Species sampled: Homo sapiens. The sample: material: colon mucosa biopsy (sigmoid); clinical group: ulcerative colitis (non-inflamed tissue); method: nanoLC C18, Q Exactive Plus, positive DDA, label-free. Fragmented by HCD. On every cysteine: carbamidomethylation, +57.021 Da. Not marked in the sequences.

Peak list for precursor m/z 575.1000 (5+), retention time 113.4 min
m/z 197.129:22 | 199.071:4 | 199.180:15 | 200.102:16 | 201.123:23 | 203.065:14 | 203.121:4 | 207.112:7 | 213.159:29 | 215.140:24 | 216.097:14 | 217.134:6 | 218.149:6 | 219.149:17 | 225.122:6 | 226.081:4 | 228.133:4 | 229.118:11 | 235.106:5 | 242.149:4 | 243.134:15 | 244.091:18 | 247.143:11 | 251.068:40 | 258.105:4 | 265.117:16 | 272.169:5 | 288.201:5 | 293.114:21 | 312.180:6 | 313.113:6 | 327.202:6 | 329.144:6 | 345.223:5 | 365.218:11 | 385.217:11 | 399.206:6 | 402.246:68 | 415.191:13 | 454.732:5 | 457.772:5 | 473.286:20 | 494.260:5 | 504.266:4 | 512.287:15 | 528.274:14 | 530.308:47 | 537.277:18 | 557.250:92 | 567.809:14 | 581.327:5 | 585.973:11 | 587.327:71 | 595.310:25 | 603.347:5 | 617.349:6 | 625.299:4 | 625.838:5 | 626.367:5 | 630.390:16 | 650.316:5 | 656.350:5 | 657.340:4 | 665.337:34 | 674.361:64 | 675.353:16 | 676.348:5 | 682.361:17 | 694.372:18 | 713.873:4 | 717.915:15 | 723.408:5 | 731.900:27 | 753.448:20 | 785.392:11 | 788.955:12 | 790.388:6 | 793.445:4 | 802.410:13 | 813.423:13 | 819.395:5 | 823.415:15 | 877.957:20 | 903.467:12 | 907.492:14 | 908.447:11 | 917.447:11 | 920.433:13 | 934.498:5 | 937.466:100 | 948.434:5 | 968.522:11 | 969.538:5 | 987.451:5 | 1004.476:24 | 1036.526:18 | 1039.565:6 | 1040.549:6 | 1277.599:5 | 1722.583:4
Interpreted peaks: 288.201 y2, 345.223 y3, 402.246 y4, 473.286 y5, 530.308 y6, 587.327 y7, 674.361 y8, 802.410 y9, 917.447 y10, 1004.476 y11, 415.191 b3, 528.274 b4, 665.337 b5, 793.445 b6, 908.447 b7, 454.732 b7^2, 567.809 b9^2, 617.349 b10^2, 731.900 b13^2, 813.423 b14^2, 877.957 b15^2, 934.498 b16^2, 385.217 y4-NH3, 656.350 y8-H2O, 657.340 y8-NH3, 785.392 y9-NH3, 987.451 y11-NH3, 228.133 internal GGL
Leading candidate: REEIHKDLLVTGAYEISDQSGGAGGLR [99%]
Mods: none
Theoretical neutral mass: 2870.4522 Da
Mass error: +4.0 ppm
Bonds covered: 20 of 26
Organism: Homo sapiens
Neutral mass: 2870.464 Da
Order taken from the database: R1-E3, T11-A13, L26-R27